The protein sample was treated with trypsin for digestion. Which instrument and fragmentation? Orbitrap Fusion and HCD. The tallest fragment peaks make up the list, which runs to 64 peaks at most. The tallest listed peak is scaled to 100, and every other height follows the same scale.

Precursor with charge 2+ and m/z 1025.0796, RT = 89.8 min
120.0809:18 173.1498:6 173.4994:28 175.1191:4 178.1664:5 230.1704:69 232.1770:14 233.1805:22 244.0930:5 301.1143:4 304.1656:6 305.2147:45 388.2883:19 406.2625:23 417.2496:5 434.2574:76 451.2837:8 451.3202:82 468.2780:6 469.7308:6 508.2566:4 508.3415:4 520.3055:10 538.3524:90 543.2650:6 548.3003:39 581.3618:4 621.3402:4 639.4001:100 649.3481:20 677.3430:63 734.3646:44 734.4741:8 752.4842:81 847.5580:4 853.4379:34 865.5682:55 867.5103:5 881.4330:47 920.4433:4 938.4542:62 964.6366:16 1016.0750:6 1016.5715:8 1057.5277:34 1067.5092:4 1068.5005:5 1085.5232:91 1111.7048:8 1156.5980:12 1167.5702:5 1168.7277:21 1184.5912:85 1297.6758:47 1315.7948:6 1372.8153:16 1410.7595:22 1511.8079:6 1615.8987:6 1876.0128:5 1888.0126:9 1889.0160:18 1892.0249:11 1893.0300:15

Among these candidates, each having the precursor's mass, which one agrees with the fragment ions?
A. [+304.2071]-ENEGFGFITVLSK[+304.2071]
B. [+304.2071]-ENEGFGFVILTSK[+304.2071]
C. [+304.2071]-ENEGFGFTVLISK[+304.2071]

B
The b and y ion matches total 16 for A, 22 for B and 16 for C.

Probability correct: 99%
Peak labels: 451.3202 y1 +K[+304.2071], 538.3524 y2 +S, 639.4001 y3 +T, 752.4842 y4 +L, 865.5682 y5 +I, 964.6366 y6 +V, 1111.7048 y7 +F, 1168.7277 y8 +G, 1315.7948 y9 +F, 1372.8153 y10 +G, 1615.8987 y12 +NE, 434.2574 b1 +[+304.2071]-E, 548.3003 b2 +N, 677.3430 b3 +E, 734.3646 b4 +G, 881.4330 b5 +F, 938.4542 b6 +G, 1085.5232 b7 +F, 1184.5912 b8 +V, 1297.6758 b9 +I, 1410.7595 b10 +L, 1511.8079 b11 +T, 734.4741 y4-H2O, 847.5580 y5-H2O, 920.4433 b6-H2O, 1067.5092 b7-H2O, 1068.5005 b7-NH3, 1167.5702 b8-NH3, 406.2625 a1, 520.3055 a2, 649.3481 a3, 853.4379 a5, 1057.5277 a7, 1156.5980 a8, 1016.0750 precursor-H2O++, 1016.5715 precursor-NH3++, 244.0930 int NE, 301.1143 int NEG, 304.1656 int GFV, 417.2496 int GFVI, 120.0809 immonium F, 305.2147 tag ion